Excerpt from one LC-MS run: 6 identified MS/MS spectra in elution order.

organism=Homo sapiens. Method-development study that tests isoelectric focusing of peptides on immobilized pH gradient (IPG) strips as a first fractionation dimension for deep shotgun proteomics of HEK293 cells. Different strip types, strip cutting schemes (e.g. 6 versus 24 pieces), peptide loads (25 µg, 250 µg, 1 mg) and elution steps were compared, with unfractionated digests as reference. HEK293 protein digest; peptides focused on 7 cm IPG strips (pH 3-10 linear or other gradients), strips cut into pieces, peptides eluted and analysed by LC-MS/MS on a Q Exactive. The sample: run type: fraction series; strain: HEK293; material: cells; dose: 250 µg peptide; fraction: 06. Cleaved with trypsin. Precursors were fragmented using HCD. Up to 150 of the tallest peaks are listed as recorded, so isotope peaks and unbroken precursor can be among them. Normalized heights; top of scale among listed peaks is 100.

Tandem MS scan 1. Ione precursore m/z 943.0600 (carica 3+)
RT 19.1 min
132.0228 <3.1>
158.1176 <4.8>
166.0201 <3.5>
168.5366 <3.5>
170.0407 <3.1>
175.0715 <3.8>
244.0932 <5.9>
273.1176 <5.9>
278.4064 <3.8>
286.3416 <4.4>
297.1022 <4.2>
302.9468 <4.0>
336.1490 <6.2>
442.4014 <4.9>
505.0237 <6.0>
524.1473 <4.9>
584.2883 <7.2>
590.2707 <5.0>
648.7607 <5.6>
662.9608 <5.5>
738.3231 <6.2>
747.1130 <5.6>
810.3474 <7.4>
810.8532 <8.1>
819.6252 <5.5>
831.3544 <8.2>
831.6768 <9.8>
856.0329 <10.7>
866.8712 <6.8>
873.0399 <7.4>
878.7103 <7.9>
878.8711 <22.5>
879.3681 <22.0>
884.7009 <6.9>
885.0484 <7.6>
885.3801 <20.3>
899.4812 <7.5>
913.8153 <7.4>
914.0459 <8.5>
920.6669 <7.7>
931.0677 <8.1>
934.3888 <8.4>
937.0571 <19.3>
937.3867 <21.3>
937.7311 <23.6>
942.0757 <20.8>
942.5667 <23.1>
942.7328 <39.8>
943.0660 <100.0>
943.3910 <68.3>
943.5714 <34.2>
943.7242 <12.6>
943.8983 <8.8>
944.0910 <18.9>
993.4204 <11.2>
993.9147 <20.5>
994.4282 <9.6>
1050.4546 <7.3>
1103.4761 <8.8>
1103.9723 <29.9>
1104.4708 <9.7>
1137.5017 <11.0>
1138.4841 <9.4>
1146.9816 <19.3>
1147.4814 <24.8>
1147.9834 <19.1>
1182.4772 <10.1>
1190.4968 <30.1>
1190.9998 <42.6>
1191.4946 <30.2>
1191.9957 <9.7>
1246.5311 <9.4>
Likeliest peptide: SSSGQSSGYTQHGSGSGHSSSYEQHGSR with an M+1 precursor - 0.90
Chemical formula: C111H164N40O48 | Cleavages seen: 11 of 27
Peak annotations:
175.07	b2
244.09	b3-18
273.12	internal-SGQ
584.29	y5
738.32	y14^2+
810.35	y16^2+
810.85	y16^2+ iso1
878.87	y17^2+
879.37	y17^2+ iso1
884.70	y26^3+
934.39	y18-17^2+
937.06	prec-17^3+
937.39	prec-17^3+ iso1
942.73	prec^3+
943.07	prec^3+ iso1
993.42	y19^2+
993.91	y19^2+ iso1
1050.45	y9
1103.48	y21^2+
1103.97	y21^2+ iso1
1104.47	y21^2+ iso2
1137.50	y10
1138.48	y22-17^2+
1146.98	y22^2+
1147.48	y22^2+ iso1
1147.98	y22^2+ iso2
1190.50	y23^2+
1191.00	y23^2+ iso1
1191.49	y23^2+ iso2
1192.00	y23^2+ iso3
1246.53	b13-18

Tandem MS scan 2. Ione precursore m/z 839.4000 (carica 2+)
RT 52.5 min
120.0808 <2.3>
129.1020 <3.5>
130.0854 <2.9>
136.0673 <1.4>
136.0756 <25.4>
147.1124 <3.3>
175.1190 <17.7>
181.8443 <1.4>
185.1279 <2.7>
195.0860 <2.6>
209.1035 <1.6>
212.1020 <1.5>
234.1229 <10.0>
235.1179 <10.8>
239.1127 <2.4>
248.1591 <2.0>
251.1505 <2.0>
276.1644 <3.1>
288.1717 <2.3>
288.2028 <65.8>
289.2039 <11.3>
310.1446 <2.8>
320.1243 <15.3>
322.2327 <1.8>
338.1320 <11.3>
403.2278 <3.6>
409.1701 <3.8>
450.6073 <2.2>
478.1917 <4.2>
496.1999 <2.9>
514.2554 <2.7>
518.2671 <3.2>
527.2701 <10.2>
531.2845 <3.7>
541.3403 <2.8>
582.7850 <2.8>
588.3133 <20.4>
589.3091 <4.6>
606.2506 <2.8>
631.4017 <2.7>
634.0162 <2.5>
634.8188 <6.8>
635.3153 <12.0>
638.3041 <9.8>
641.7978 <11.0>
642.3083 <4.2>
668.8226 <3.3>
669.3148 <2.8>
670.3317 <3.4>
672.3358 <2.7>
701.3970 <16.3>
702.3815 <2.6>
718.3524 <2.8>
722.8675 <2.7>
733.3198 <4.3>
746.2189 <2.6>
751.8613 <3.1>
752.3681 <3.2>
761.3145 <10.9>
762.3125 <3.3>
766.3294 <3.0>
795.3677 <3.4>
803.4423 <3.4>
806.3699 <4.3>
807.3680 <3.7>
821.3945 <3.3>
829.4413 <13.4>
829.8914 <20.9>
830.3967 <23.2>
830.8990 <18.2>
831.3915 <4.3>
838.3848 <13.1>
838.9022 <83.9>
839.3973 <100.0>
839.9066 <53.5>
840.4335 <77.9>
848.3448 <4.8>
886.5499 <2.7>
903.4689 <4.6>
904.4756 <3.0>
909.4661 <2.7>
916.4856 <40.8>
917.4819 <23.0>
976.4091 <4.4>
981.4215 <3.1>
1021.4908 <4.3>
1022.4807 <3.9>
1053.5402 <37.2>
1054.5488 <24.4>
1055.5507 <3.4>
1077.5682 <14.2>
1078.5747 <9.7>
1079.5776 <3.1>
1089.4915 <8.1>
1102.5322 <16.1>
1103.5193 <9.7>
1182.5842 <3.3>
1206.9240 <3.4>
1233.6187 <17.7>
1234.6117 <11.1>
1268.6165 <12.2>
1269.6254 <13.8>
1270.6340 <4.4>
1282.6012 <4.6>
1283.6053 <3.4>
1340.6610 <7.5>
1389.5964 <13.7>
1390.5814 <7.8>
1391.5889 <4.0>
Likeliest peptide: SSYASQHSQLGQDLR with an M+1 precursor - 0.90
Chemical formula: C69H109N23O26 | Cleavages seen: 13 of 14
Peak annotations:
136.08	imm(Y)
175.12	y1
288.20	y2
289.20	y2 iso1
310.14	a3
320.12	b3-18
338.13	b3
403.23	y3
409.17	b4
478.19	b5-18
496.20	b5
514.26	y4-17
518.27	y9-18^2+
527.27	y9^2+
531.28	y4
582.79	y10-17^2+
588.31	y5
606.25	b6-18
634.82	y11^2+
635.32	y11^2+ iso1
670.33	y12^2+
701.40	y6
733.32	a7
751.86	b14^2+
752.37	b14^2+ iso1
761.31	b7
762.31	b7 iso1
795.37	y14^2+
829.44	y7
829.89	prec-18^2+
830.40	prec-17^2+
830.90	prec-17^2+ iso1
838.90	prec^2+
839.40	prec^2+ iso1
839.91	prec^2+ iso2
848.34	b8
916.49	y8
917.48	y8 iso1
976.41	b9
1053.54	y9
1054.55	y9 iso1
1055.55	y9 iso2
1089.49	b10
1268.62	y11
1269.63	y11 iso1
1270.63	y11 iso2
1389.60	b13

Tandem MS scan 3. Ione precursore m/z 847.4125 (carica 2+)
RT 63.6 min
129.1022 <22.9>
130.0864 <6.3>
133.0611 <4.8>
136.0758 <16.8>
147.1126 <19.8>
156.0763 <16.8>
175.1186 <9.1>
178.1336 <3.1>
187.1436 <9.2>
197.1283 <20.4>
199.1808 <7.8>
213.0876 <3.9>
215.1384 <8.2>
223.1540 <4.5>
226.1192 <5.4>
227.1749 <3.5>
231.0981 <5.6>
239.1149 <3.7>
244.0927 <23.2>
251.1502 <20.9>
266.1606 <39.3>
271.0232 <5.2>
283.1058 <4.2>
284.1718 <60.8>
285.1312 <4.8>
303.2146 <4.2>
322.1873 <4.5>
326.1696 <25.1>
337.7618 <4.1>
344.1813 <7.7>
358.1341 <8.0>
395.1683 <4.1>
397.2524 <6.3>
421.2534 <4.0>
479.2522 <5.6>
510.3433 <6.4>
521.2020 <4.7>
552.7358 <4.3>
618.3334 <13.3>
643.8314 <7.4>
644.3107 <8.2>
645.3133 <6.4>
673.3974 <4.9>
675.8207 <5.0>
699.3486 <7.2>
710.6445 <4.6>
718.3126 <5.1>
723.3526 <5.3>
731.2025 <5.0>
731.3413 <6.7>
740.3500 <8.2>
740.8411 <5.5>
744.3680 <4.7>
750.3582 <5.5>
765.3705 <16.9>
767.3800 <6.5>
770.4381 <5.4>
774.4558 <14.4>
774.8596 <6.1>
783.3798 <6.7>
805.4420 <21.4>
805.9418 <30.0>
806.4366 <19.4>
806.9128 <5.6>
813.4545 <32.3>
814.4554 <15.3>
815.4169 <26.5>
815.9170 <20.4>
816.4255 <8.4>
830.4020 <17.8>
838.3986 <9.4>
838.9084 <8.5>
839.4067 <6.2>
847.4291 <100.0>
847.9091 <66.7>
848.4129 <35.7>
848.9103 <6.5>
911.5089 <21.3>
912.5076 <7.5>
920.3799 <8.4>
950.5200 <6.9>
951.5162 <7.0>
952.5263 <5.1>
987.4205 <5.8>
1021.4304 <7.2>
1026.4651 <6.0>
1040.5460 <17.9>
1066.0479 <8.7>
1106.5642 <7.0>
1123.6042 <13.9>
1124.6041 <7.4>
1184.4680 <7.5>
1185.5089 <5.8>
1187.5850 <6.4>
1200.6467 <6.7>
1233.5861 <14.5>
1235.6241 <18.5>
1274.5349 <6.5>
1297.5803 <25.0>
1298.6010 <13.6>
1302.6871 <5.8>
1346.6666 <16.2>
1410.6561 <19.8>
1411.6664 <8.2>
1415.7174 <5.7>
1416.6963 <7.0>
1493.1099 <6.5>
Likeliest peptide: LTEYM[Oxidation]EHTYLIHK - 0.99
Chemical formula: C77H116N18O23S | Precursor error: -4.5 ppm | Cleavages seen: 11 of 12
Peak annotations:
129.10	y1-18
130.09	y1-17
136.08	imm(Y)
147.11	y1
187.14	a2
197.13	b2-18
215.14	b2
266.16	y2-18
284.17	y2
326.17	b3-18
344.18	b3
397.25	y3
510.34	y4
643.83	y10-64^2+
673.40	y5
675.82	y10^2+
731.34	y11-18^2+
740.35	y11^2+
774.46	y6
815.42	prec-64^2+
815.92	prec-64^2+ iso1
816.43	prec-64^2+ iso2
838.40	prec-18^2+
911.51	y7
912.51	y7 iso1
920.38	b7
1021.43	b8
1040.55	y8
1187.59	y9
1297.58	b10
1346.67	b11-64
1410.66	b11
1411.67	b11 iso1

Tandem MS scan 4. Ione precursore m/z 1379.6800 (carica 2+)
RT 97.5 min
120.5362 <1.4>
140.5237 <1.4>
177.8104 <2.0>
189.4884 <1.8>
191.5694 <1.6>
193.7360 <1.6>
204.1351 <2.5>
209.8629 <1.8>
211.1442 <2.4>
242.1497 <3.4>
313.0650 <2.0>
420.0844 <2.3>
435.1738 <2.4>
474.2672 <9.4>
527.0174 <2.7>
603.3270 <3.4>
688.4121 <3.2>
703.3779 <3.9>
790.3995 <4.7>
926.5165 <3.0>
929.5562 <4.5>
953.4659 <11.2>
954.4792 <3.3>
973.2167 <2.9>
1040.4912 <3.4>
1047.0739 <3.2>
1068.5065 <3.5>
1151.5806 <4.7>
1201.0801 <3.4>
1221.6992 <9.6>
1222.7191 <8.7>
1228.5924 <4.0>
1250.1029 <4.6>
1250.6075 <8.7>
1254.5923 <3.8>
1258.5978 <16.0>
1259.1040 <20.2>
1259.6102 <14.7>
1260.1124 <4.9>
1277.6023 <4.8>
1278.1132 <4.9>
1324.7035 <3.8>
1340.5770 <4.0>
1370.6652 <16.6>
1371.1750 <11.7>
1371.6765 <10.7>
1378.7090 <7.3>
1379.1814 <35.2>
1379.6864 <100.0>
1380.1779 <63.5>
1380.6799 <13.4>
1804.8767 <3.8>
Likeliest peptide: LQPLLNHLSHSYTGQDYSTQGNVGK with an M+1 precursor - 0.90
Chemical formula: C120H185N35O40 | Cleavages seen: 8 of 24
Peak annotations:
204.14	y2
211.14	internal-PL
242.15	b2
474.27	y5
688.41	internal-PLLNHL
703.38	y7
790.40	y8
929.56	b8
953.47	y9
1068.51	y10
1201.08	y22-18^2+
1250.10	y23-17^2+
1250.61	y23-17^2+ iso1
1258.60	y23^2+
1259.10	y23^2+ iso1
1259.61	y23^2+ iso2
1260.11	y23^2+ iso3
1277.60	b23^2+
1278.11	b23^2+ iso1
1370.67	prec-17^2+
1371.18	prec-17^2+ iso1
1371.68	prec-17^2+ iso2
1379.18	prec^2+
1379.69	prec^2+ iso1
1380.18	prec^2+ iso2
1380.68	prec^2+ iso3
1804.88	b16

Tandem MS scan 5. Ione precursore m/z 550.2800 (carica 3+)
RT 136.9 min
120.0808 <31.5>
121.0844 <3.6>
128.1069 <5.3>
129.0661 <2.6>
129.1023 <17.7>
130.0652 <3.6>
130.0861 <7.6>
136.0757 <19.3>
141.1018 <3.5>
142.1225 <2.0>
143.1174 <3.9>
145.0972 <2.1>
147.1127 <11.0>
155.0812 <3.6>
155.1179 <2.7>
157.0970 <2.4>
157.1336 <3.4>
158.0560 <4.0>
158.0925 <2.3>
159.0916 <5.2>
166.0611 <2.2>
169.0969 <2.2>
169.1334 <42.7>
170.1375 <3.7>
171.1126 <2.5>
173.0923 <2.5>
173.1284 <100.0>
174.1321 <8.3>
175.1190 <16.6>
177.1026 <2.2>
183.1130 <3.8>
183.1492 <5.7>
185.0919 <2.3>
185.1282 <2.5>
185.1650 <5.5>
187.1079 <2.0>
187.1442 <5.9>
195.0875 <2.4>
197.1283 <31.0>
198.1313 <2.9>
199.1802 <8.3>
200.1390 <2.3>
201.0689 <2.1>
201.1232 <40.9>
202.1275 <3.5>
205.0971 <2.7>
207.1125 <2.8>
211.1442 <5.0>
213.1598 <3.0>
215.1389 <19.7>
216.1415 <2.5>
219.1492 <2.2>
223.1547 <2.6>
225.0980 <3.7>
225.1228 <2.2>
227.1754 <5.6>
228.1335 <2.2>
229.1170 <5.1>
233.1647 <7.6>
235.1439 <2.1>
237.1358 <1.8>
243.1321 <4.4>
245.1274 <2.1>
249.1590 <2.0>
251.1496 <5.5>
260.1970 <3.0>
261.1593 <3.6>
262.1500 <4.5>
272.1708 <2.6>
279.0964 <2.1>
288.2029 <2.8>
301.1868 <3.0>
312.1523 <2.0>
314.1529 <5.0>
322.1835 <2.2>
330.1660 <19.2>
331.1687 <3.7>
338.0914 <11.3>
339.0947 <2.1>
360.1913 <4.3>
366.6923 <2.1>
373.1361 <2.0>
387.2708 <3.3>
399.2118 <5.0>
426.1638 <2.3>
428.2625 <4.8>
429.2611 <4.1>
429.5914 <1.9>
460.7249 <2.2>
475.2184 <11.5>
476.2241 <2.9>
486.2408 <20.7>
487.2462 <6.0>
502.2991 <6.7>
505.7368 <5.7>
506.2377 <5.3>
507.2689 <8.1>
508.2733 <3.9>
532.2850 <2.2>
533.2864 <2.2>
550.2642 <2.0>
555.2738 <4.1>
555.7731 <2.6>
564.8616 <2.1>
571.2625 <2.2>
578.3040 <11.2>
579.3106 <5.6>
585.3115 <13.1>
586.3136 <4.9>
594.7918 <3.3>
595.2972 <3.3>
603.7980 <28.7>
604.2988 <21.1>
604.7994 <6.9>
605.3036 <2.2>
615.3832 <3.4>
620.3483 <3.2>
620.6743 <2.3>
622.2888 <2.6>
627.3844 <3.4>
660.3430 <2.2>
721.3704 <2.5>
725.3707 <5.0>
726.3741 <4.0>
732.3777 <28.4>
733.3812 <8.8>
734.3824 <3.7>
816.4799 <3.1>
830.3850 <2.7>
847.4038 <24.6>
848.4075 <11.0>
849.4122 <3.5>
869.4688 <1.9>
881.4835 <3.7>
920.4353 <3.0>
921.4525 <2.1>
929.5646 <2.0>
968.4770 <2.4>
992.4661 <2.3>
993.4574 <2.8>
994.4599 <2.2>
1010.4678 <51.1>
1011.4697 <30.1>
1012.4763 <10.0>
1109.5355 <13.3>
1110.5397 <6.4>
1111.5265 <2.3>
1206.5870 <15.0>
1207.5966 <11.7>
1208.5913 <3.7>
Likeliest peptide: TVQ[Deamidated]IPVYDFVSHSR - 0.99
Chemical formula: C75H113N19O23 | Precursor error: -4.5 ppm | Cleavages seen: 12 of 13
Peak annotations:
120.08	imm(F)
121.08	imm(F) iso1
136.08	imm(Y)
158.09	y1-17
169.10	internal-VS-18
169.13	internal-PV-28
170.14	internal-PV-28 iso1
173.13	a2
174.13	a2 iso1
175.12	y1
183.11	b2-18
183.15	internal-IP-28
187.11	internal-VS
197.13	internal-PV
198.13	internal-PV iso1
201.12	b2
202.13	b2 iso1
211.14	internal-IP
215.14	internal-Q[Deamidated]I-28
216.14	internal-Q[Deamidated]I-28 iso1
225.10	internal-SH
229.12	internal-VQ[Deamidated]
243.13	internal-Q[Deamidated]I
245.13	y2-17
262.15	y2
279.10	internal-YD
312.15	b3-18
330.17	b3
331.17	b3 iso1
360.19	internal-PVY
366.69	y6^2+
399.21	y3
426.16	internal-YDF
475.22	internal-PVYD
476.22	internal-PVYD iso1
486.24	y4
487.25	y4 iso1
505.74	y8^2+
506.24	y8^2+ iso1
555.27	y9^2+
555.77	y9^2+ iso1
585.31	y5
586.31	y5 iso1
594.79	y10-18^2+
595.30	y10-18^2+ iso1
603.80	y10^2+
604.30	y10^2+ iso1
604.80	y10^2+ iso2
605.30	y10^2+ iso3
622.29	internal-PVYDF
660.34	y11^2+
732.38	y6
733.38	y6 iso1
734.38	y6 iso2
830.39	y7-17
847.40	y7
848.41	y7 iso1
849.41	y7 iso2
992.47	y8-18
1010.47	y8
1011.47	y8 iso1
1012.48	y8 iso2
1109.54	y9
1110.54	y9 iso1
1206.59	y10
1207.60	y10 iso1
1208.59	y10 iso2

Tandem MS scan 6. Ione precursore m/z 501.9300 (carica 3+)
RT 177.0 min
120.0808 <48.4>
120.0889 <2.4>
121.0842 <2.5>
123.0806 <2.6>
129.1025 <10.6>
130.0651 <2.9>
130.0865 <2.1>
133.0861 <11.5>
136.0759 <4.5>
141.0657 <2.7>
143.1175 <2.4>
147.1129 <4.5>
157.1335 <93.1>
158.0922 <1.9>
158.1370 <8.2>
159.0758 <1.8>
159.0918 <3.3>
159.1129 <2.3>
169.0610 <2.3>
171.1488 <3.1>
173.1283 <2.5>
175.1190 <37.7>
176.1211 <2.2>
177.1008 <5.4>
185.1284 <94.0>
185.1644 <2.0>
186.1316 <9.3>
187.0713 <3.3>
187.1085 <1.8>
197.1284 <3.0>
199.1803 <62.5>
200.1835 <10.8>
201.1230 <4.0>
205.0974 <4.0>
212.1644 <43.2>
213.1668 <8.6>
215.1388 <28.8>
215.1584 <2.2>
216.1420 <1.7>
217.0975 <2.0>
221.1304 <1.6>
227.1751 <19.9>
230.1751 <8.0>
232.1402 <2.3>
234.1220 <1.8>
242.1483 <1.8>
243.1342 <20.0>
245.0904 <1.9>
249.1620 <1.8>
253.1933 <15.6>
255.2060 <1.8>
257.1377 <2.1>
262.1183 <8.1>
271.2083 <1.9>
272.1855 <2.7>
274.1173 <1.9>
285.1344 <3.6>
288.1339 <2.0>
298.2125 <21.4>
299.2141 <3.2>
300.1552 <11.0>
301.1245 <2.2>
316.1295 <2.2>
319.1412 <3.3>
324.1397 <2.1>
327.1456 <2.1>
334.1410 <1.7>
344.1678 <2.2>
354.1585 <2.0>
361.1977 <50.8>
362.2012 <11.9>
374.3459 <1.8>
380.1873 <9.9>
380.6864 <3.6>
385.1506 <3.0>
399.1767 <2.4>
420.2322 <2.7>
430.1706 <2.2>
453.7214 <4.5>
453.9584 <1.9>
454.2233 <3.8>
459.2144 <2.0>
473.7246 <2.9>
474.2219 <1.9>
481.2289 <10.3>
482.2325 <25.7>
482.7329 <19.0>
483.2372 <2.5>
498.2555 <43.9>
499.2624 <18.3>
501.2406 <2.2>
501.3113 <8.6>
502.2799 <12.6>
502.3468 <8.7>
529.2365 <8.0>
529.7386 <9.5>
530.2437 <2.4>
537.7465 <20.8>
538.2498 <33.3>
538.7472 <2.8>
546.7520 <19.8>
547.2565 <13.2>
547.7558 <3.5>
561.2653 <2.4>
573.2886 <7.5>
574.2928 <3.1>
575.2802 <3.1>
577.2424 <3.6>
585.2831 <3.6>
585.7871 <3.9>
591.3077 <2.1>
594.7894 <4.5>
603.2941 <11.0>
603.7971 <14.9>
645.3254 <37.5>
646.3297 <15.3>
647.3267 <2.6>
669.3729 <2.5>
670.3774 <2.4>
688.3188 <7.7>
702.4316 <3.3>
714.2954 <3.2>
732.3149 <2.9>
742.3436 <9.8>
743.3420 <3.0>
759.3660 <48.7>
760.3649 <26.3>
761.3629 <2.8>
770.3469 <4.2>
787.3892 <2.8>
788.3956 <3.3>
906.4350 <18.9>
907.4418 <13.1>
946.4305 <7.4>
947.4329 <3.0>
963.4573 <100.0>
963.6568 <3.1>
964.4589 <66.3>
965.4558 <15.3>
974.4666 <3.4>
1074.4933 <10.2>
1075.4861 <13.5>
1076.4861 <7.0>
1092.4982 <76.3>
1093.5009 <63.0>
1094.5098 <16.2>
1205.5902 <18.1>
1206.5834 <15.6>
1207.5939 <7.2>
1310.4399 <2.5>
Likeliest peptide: IALLEGFNFHWR with an M+1 precursor - 0.90
Chemical formula: C73H103N19O16 | Cleavages seen: 10 of 11
Peak annotations:
120.08	imm(F)
121.08	imm(F) iso1
157.13	a2
158.09	y1-17
158.14	a2 iso1
159.08	internal-EG-28
159.09	imm(W)
169.06	internal-EG-18
175.12	y1
176.12	y1 iso1
177.10	internal-GF-28
185.13	b2
186.13	b2 iso1
187.07	internal-EG
199.18	internal-LL-28
200.18	internal-LL-28 iso1
205.10	internal-GF
215.14	internal-LE-28
216.14	internal-LE-28 iso1
227.18	internal-LL
234.12	internal-FN-28
243.13	internal-LE
257.14	internal-FH-28
262.12	internal-FN
285.13	internal-FH
298.21	b3
299.21	b3 iso1
300.16	internal-LEG
316.13	internal-EGF-18
319.14	internal-GFN
334.14	internal-EGF
344.17	y2-17
361.20	y2
362.20	y2 iso1
380.19	y5^2+
380.69	y5^2+ iso1
399.18	internal-NFH
453.72	y6^2+
454.22	y6^2+ iso1
481.23	y3-17
482.23	y7^2+
482.73	y7^2+ iso1
483.24	y7^2+ iso2
498.26	y3
499.26	y3 iso1
537.75	y8-18^2+
538.25	y8-18^2+ iso1
538.75	y8-18^2+ iso2
546.75	y8^2+
547.26	y8^2+ iso1
547.76	y8^2+ iso2
603.29	y9^2+
603.80	y9^2+ iso1
645.33	y4
646.33	y4 iso1
742.34	y5-17
743.34	y5-17 iso1
759.37	y5
760.36	y5 iso1
761.36	y5 iso2
906.44	y6
907.44	y6 iso1
946.43	y7-17
947.43	y7-17 iso1
963.46	y7
964.46	y7 iso1
965.46	y7 iso2
1074.49	y8-18
1092.50	y8
1093.50	y8 iso1
1094.51	y8 iso2
1205.59	y9
1206.58	y9 iso1
1207.59	y9 iso2